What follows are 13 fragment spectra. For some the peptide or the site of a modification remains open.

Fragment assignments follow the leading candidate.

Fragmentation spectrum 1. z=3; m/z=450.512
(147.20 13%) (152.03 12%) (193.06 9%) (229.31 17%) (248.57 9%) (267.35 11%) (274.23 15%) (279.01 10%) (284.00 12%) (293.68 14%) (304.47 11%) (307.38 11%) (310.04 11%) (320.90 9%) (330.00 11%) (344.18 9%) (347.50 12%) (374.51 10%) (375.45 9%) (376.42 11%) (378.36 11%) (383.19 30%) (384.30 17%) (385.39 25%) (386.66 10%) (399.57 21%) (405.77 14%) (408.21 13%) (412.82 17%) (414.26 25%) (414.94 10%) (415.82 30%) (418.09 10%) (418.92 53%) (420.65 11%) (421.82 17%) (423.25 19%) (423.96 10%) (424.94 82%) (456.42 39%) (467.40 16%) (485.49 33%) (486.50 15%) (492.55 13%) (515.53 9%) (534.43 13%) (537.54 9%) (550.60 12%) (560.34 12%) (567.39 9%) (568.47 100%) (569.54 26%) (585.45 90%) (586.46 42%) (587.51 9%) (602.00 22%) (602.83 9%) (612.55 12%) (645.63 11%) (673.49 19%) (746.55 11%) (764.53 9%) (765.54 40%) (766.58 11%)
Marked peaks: none made
Match: unassigned
Precursor neutral mass: 1348.514 Da

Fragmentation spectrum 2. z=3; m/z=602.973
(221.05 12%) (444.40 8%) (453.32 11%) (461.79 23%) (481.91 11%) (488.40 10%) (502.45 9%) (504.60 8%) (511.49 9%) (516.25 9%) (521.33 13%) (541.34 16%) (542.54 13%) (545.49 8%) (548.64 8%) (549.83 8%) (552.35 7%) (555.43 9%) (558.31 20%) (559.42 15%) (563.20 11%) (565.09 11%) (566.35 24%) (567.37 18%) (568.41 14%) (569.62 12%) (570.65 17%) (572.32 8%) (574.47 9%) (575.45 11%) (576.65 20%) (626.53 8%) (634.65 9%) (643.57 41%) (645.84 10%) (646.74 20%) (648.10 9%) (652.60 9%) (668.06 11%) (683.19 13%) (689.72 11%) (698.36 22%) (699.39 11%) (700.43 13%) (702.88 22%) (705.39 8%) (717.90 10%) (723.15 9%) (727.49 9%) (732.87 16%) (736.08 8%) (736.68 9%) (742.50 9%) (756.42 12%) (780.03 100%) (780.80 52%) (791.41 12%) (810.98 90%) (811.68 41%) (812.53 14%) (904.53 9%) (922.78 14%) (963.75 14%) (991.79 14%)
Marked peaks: none made
Match: no peptide assigned
Precursor neutral mass: 1805.897 Da

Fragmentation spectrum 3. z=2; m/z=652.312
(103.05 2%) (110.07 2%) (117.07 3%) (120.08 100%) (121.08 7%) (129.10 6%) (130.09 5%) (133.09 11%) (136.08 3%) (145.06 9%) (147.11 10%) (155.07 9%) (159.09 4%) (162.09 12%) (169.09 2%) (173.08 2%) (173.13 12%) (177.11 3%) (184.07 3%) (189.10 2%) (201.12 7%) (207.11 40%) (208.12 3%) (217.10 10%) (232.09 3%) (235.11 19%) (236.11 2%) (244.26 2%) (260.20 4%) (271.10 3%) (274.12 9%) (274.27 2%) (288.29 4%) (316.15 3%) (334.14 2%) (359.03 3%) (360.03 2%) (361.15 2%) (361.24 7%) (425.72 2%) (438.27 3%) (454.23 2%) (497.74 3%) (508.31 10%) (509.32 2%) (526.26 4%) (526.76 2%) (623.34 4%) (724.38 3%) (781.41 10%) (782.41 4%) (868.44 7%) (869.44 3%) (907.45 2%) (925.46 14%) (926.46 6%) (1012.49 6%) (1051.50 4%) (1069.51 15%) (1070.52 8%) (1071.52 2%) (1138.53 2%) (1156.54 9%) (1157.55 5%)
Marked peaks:
- 120.08: a1
- 207.11: a2
- 217.10: b2-18
- 235.11: b2
- 271.10: y2-17
- 288.29: y2
- 316.15: b3-18
- 334.14: b3
- 359.03: y3
- 1051.50: y9-18
- 1069.51: y9
- 1070.52: y9 isotope
- 1138.53: y10-18
- 1156.54: y10
- 1157.55: y10 isotope
Match: M[+15.9949]SVIPY[+79.9663]ASAIR
Posterior probability: 80%
Lower-ranked matches: M[+15.9949]SVIPYAS[+79.9663]AIR, 15%
Precursor neutral mass: 1302.609 Da

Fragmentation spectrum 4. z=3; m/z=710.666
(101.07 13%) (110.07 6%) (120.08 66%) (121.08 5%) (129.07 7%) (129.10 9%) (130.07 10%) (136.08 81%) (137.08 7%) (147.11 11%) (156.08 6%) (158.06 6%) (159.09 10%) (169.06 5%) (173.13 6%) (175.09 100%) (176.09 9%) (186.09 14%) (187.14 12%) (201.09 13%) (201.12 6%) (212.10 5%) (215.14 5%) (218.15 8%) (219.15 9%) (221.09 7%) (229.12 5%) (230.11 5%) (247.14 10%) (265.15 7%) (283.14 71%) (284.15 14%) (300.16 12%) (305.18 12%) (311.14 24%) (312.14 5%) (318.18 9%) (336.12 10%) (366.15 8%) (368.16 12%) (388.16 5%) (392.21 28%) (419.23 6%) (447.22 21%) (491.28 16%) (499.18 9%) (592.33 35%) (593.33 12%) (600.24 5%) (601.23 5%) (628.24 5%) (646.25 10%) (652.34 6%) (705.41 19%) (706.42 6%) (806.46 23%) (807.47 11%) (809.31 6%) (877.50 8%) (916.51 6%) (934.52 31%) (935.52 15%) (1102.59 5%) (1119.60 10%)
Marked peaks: none made
Match: no peptide assigned
Precursor neutral mass: 2128.976 Da

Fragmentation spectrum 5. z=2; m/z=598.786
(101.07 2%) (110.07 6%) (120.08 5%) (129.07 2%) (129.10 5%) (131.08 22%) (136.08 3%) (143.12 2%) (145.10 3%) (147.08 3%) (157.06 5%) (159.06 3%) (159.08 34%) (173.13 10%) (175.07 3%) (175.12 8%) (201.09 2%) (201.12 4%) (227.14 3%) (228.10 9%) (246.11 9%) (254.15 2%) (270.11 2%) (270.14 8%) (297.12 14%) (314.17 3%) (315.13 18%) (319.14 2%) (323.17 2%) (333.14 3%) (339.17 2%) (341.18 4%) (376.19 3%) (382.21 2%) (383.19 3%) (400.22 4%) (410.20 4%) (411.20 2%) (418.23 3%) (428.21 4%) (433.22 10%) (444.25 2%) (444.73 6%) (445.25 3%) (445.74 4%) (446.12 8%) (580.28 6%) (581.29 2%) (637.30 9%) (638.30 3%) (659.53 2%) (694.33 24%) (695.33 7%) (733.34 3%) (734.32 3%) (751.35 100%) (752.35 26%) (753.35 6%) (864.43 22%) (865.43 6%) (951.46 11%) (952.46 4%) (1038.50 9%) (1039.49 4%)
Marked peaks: none made
Match: unknown
Precursor neutral mass: 1195.557 Da

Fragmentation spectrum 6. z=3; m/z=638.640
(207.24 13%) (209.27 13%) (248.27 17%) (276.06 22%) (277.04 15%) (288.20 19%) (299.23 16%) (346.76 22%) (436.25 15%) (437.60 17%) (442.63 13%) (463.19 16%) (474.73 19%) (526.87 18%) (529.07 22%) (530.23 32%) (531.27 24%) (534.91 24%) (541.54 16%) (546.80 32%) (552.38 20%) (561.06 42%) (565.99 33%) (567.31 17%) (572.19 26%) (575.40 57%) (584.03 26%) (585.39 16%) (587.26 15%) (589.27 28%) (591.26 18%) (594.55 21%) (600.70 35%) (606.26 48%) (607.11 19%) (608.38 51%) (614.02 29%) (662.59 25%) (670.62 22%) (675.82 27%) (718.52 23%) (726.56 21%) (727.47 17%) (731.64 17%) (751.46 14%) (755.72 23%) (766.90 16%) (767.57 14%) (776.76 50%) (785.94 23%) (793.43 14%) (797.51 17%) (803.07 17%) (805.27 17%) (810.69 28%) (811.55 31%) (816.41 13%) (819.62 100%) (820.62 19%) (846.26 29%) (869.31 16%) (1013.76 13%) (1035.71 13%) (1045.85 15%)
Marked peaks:
- 463.19: y7^2
- 552.38: b8^2
- 565.99: y4
- 572.19: y9^2 or b4-17
- 589.27: b4
- 600.70: b9^2
Match: FERRT[+79.9663]FADPFEVYR via the M+1 peak
Posterior probability: 95%
Modifications: phosphorylation on T5 | Calculated mass: 1911.8669 Da | Precursor neutral mass: 1912.898 Da (M+1 peak) | Residues the ladder does not order: F1-R4, T5-A7, E11-R14

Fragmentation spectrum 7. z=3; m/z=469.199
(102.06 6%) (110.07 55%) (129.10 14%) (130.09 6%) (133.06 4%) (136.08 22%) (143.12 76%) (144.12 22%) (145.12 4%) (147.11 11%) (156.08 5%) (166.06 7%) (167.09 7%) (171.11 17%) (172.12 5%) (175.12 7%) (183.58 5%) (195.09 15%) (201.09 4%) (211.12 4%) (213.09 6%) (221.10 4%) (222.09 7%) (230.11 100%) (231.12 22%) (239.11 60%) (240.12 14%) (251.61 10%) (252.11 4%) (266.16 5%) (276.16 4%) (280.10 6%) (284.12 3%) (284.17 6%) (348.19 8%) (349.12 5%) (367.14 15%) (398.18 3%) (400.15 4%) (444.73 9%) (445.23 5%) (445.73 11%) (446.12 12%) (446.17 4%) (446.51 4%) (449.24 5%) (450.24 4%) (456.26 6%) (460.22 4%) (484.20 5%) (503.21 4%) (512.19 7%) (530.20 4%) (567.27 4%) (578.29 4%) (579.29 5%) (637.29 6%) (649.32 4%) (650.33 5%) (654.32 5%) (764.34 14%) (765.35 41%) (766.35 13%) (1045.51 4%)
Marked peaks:
- 110.07: immonium H
- 175.12: y1
- 276.16: y2
- 398.18: y7-98^2
- 567.27: b9-98^2
- 765.35: y6
- 766.35: y6 isotope
Match: [+42.0106]-Y[+79.9663]RAQHS[+79.9663]GKTR
Posterior probability: 65%
Lower-ranked matches: [+42.0106]-Y[+79.9663]RAQHSGKT[+79.9663]R, 20%; [+42.0106]-YRAQHS[+79.9663]GKT[+79.9663]R, 15%
Precursor neutral mass: 1404.575 Da

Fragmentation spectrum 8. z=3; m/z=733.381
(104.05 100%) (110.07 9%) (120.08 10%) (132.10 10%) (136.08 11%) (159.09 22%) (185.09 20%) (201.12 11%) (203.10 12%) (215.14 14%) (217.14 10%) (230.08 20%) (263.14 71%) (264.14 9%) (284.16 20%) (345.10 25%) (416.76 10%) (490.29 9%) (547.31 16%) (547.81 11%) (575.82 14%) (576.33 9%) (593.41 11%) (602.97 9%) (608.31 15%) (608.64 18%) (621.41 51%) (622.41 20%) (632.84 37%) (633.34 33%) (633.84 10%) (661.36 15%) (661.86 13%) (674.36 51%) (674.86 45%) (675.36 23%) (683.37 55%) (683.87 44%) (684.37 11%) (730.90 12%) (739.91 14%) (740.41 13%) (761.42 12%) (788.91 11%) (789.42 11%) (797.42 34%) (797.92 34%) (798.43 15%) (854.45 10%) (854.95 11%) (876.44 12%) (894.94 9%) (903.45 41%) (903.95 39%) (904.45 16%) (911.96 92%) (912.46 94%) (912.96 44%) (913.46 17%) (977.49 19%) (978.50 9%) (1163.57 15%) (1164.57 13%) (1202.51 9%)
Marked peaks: none made
Match: no confident match
Precursor neutral mass: 2197.121 Da

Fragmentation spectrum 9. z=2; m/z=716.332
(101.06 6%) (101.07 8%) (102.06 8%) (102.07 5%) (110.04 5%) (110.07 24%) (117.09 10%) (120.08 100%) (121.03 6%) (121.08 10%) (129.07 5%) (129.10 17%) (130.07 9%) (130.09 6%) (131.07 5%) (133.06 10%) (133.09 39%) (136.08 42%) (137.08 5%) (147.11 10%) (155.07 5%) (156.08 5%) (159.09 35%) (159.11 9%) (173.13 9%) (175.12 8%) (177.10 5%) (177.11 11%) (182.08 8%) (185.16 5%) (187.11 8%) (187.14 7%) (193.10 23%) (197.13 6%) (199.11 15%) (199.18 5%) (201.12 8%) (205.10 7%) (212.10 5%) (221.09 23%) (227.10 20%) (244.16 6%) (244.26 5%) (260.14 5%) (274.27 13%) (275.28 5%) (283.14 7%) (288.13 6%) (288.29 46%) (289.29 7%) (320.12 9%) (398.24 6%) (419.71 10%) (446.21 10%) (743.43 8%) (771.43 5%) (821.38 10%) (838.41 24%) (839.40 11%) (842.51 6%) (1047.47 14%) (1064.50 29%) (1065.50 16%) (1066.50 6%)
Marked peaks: none made
Match: no peptide assigned
Precursor neutral mass: 1430.649 Da

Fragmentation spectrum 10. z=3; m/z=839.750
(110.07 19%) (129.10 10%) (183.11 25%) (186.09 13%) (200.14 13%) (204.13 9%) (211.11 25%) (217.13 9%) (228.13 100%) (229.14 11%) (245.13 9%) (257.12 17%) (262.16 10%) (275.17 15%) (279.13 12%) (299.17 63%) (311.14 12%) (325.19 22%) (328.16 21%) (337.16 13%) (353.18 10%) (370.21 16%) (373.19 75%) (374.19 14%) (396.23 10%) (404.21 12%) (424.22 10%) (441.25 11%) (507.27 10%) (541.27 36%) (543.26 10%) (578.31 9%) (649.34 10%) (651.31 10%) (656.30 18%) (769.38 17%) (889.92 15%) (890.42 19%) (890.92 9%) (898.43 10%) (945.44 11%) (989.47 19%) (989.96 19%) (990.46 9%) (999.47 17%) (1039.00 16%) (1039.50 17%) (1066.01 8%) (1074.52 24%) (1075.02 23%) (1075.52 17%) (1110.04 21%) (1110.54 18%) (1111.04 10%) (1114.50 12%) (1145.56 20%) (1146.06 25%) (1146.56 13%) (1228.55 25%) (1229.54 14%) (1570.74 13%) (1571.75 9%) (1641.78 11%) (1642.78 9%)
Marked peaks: none made
Match: unidentified
Precursor neutral mass: 2516.228 Da

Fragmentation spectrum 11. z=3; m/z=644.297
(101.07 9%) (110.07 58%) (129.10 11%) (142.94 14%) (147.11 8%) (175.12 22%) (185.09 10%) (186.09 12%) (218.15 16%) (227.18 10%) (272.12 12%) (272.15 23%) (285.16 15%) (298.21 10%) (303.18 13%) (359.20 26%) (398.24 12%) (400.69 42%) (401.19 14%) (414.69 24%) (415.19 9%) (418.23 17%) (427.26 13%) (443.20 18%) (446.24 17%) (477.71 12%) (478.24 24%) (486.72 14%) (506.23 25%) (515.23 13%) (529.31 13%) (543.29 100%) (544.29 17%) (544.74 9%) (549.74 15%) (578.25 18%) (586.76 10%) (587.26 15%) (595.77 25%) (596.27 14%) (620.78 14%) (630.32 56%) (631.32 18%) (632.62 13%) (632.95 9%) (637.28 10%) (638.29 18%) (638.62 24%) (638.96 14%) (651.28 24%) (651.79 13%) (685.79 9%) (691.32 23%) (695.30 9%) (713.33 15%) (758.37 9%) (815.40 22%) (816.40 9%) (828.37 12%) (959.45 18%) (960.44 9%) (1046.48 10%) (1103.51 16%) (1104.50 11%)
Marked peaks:
- 129.10: a1 or y1-18
- 147.11: y1
- 486.72: b7^2 or y13-18^3
- 587.26: b10^2
- 595.77: b11-98^2 or b15^3
- 638.62: precursor-18^3
- 758.37: y6
- 815.40: y7
- 816.40: y7 isotope
- 959.45: y9
- 960.44: y9 isotope
- 1046.48: y10
Match: RIWS[+79.9663]M[+15.9949]DSGSGDRNLLK
Posterior probability: 50%
Lower-ranked matches: RIWSM[+15.9949]DS[+79.9663]GSGDRNLLK, 30%; RIWSM[+15.9949]DSGS[+79.9663]GDRNLLK, 5%
Precursor neutral mass: 1929.869 Da

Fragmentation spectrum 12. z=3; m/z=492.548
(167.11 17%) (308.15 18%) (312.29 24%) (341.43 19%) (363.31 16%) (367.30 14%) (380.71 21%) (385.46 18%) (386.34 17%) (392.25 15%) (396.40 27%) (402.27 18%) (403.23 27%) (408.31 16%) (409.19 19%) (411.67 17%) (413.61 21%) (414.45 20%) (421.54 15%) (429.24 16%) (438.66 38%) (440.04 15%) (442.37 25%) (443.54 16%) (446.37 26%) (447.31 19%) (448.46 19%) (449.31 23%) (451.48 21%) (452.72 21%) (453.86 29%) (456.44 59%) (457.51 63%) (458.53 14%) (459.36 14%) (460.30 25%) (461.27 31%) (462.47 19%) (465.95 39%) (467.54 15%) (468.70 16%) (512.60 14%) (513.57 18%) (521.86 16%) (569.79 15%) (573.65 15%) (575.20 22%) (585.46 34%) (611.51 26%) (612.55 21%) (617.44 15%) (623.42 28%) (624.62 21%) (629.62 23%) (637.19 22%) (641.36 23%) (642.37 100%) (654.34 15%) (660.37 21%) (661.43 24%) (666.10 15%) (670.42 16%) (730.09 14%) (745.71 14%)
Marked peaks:
- 341.43: b3
- 411.67: y7^2
- 456.44: y3
- 460.30: precursor-98^3
- 585.46: b11-18^2
- 641.36: y6
- 642.37: b12-18^2
- 654.34: b6
- 660.37: y12^2
Match: RPSLSIT[+79.9663]GAGS[+79.9663]NR
Posterior probability: 85%
Lower-ranked matches: another sequence or form, 15%
Modifications: phosphorylation on T7 and phosphorylation on S11 | Calculated mass: 1474.6331 Da | Precursor neutral mass: 1474.622 Da | Residues the ladder does not order: P2-S3, L4-I6, G8-G10, S11-R13

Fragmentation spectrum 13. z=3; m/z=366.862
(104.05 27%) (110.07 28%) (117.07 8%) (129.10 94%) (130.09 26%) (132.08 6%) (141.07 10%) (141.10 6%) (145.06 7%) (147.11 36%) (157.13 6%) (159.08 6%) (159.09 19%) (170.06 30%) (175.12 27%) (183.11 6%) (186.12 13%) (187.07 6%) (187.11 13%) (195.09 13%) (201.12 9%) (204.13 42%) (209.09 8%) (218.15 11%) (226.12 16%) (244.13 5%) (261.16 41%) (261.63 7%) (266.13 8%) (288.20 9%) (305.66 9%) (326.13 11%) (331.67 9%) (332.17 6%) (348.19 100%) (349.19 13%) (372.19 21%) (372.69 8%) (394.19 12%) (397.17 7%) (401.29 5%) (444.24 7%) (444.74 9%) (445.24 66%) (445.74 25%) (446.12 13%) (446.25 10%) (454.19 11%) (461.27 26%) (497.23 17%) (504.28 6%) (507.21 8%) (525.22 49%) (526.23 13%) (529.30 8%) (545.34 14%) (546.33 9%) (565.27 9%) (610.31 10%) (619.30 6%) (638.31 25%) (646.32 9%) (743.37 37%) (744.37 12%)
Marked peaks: none made
Match: not identified
Precursor neutral mass: 1097.564 Da

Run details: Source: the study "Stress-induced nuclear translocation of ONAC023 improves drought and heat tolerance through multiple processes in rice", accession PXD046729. Source species: Oryza sativa. The study asks how the rice NAC transcription factor ONAC023 is moved into the nucleus under drought and heat stress. Anti-FLAG immunoprecipitation followed by mass spectrometry was done on seedlings of a line overexpressing FLAG-tagged ONAC023 and on wild-type seedlings, after drought or heat stress, in two repeats, to find interacting proteins. What were the spectra measured on? LTQ Orbitrap Velos. Fragments were measured at unit resolution, so match them within 0.5 m/z.